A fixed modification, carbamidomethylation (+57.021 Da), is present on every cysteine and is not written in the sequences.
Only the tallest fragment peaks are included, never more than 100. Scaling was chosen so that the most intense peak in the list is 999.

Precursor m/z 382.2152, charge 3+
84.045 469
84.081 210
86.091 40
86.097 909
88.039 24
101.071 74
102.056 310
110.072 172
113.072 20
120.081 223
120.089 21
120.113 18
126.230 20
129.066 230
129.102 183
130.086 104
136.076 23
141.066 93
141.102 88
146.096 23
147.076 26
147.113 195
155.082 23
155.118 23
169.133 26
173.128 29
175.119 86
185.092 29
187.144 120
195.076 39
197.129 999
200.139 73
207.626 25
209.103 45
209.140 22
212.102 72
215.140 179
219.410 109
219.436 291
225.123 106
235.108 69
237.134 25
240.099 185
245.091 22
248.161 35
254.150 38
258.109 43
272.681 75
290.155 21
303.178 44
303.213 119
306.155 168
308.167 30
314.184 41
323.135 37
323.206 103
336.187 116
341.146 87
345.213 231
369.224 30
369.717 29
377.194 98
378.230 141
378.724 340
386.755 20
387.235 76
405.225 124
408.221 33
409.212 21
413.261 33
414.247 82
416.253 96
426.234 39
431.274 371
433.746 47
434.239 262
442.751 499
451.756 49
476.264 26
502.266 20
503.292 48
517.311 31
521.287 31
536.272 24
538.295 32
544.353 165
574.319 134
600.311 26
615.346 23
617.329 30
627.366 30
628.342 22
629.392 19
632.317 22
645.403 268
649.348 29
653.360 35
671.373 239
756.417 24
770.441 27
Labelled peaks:
mz,ion
84.045,imm E-H2O
84.081,imm K-NH3
86.097,imm L/I
101.071,imm Q
102.056,a1
129.102,y1-H2O
130.086,y1-NH3
147.113,y1
207.626,y3-NH3^2
215.140,a2
225.123,b2-H2O
272.681,y4^2
303.213,y2
323.206,y5^2
378.230,y6-H2O^2
378.724,y6-NH3^2
387.235,y6^2
413.261,y3-H2O
414.247,y3-NH3
431.274,y3
442.751,y7-H2O^2
451.756,y7^2
544.353,y4
645.403,y5
Sequence: ELEQTIQRK
ID confidence: 0.99
Mods: none
Formula: C48H85N15O17
Monoisotopic mass: 1143.6248 Da
Error: -0.9 ppm
Stretches of unproven order: E1-L2

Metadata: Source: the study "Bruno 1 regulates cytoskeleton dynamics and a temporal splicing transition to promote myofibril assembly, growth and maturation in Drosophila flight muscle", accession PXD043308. The sample is from Drosophila melanogaster. The study examines how the CELF family RNA-binding protein Bruno 1 (Bru1) controls myofibril assembly, growth and maturation and a developmental splicing transition in Drosophila indirect flight muscle. Whole-proteome label-free mass spectrometry compared control (w1118) and bru1 mutant (bru1M2) flight muscle at 72 h after puparium formation and in 1-day adults, with 4 biological replicates per genotype, alongside mRNA-Seq. Sample details: material: flight muscle. The protein sample was treated with trypsin for digestion. Fragmentation: HCD; instrument: Q Exactive HF.